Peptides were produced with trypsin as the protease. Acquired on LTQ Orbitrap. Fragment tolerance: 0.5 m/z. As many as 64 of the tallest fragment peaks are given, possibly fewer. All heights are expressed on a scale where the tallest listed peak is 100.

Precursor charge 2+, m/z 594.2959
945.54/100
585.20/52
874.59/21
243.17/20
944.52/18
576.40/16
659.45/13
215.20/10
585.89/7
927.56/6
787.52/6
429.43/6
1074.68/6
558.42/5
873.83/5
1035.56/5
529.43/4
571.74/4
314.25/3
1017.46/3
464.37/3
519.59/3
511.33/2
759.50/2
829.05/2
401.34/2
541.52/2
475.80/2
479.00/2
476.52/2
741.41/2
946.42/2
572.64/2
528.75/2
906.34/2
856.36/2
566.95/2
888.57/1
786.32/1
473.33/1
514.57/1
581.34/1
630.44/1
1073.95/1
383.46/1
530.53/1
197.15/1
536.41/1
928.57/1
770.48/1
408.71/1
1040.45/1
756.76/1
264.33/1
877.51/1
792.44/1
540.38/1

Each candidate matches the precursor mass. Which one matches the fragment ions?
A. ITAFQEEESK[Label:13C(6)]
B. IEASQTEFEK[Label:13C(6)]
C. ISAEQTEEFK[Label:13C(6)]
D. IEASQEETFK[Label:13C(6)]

B, sequence IEASQTEFEK[Label:13C(6)]. Tally of matched b and y ions: 4 for A, 16 for B, 11 for C and 13 for D.

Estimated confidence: almost certain
Fragment ions:
215.20: a2+
243.17: b2+
314.25: b3+
401.34: b4+
429.43: y3+
464.37: y8-H2O++
511.33: b5-H2O+
529.43: b5+
530.53: b5+ isotope
541.52: y4-NH3+
558.42: y4+
585.20: parent-H2O++
659.45: y5+
759.50: b7+
787.52: y6+
874.59: y7+
927.56: y8-H2O+
945.54: y8+
946.42: y8+ isotope
1017.46: b9-H2O+
1035.56: b9+
1074.68: y9+